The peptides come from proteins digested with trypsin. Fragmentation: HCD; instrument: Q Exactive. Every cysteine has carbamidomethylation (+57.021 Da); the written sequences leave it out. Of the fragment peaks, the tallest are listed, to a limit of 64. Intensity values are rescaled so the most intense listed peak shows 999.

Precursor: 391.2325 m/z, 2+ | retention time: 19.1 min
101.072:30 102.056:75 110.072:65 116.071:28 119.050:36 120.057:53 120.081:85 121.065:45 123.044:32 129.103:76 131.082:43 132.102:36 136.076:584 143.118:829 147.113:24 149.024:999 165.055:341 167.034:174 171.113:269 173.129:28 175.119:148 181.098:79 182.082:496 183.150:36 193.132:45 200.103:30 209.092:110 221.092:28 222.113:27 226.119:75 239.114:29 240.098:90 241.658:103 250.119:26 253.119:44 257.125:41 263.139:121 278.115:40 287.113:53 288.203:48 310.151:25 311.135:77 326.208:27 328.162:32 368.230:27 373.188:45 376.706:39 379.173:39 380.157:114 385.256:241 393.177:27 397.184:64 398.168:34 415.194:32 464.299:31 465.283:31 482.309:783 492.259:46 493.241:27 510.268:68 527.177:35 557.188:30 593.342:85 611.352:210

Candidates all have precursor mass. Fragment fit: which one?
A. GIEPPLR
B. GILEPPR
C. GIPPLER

A, i.e. GIEPPLR. In terms of matched b and y ions, the counts are 7 for A, 3 for B and 3 for C.

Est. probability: 99%
Explained peaks:
- Imm-E, 102.056
- a2, 143.118
- b2, 171.113
- y1, 175.119
- y4(2+), 241.658
- y2, 288.203
- y3-17, 368.230
- y3, 385.256
- y4-18, 464.299
- y4-17, 465.283
- y4, 482.309
- y5-18, 593.342
- y5, 611.352